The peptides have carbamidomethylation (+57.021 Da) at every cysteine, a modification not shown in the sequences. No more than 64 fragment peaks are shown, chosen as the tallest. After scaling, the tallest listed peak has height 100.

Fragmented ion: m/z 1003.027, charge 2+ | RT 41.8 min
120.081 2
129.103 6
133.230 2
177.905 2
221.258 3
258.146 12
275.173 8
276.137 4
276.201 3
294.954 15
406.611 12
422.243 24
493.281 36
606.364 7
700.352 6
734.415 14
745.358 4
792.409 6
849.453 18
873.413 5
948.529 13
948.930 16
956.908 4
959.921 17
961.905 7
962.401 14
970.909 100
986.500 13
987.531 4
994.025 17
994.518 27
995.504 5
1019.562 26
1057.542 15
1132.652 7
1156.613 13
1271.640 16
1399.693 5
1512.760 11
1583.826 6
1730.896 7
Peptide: KTGESQNQLAVDQIAFQK - 99%
Elemental formula: C86H141N25O30; Theoretical neutral mass: 2004.0276 Da; Explained intensity: 62%; Order taken from the database: K1-N7, Q17-K18
Assigned peaks: F immonium 120.081, y1-H2O 129.103, y2-NH3 258.146, y2 275.173, internal-FQ 276.137, y3 422.243, y4 493.281, y5 606.364, b13^2 700.352, y6 734.415, b7 745.358, b15^2 792.409, y7 849.453, b8 873.413, y8 948.529, b9 986.500, parent-H2O^2 994.025, parent-NH3^2 994.518, y9 1019.562, b10 1057.542, y10 1132.652, b11 1156.613, b12 1271.640, b13 1399.693, b14 1512.760, b15 1583.826, b16 1730.896

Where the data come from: In terms of species, the sample is from Homo sapiens. Peptides were fragmented with HCD.